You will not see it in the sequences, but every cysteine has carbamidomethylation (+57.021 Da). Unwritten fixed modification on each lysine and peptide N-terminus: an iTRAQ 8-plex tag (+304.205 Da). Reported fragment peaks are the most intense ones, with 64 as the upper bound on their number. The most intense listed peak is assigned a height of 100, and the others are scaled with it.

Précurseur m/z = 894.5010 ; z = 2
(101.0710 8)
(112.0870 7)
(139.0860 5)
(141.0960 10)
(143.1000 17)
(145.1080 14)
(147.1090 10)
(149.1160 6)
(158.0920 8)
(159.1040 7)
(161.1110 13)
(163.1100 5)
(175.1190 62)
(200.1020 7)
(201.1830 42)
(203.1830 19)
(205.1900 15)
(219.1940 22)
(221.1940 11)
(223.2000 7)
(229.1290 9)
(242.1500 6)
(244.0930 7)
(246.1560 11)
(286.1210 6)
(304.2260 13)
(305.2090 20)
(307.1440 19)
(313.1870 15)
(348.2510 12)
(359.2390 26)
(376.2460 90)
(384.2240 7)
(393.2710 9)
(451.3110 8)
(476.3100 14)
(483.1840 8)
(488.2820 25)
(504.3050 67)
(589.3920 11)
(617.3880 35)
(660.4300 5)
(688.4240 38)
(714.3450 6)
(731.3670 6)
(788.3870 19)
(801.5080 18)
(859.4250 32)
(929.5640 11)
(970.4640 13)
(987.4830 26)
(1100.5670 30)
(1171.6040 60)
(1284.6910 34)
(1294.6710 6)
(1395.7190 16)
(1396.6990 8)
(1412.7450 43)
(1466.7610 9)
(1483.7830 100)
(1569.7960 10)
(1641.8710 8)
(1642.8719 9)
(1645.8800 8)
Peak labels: y1 +R (175.1190), y2 +A (246.1560), y3 +L (359.2390), y4 +E (488.2820), y6 +NE (731.3670), y7 +G (788.3870), y8 +A (859.4250), y9 +Q (987.4830), y10 +L (1100.5670), y11 +A (1171.6040), y12 +L (1284.6910), y13 +Q (1412.7450), b1 +A (376.2460), b2 +Q (504.3050), b3 +L (617.3880), b4 +A (688.4240), b5 +L (801.5080), b6 +Q (929.5640), y1-NH3 (158.0920), y2-NH3 (229.1290), y6-NH3 (714.3450), y9-NH3 (970.4640), y13-NH3 (1395.7190), a1 (348.2510), a2 (476.3100), a3 (589.3920), a4 (660.4300), internal-QA (200.1020), internal-QL (242.1500), internal-NE (244.0930), internal-QLA (313.1870), internal-ALQA (384.2240), imm. Q (101.0710), imm. R-NH3 (112.0870), cleaved tag (305.2090)
Interpretation: AQLALQAGNEELAR
Assignment confidence: almost certain
Next best: none in contention
Bond coverage: 12 of 13 | Protein: PspA/IM30 family protein (PTTT1_LOCUS54955, A0A8J9U0R0) | Residues: 38-51 | Taxon: Phaeodactylum tricornutum | Order not fixed by the main ion series: N9-E10

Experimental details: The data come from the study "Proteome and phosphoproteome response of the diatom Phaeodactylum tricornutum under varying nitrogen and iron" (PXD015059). This sample is of Phaeodactylum tricornutum origin. Conditions of this sample: material: cells. Peptides were generated by digestion with trypsin. The measurements were made on LTQ Orbitrap Velos.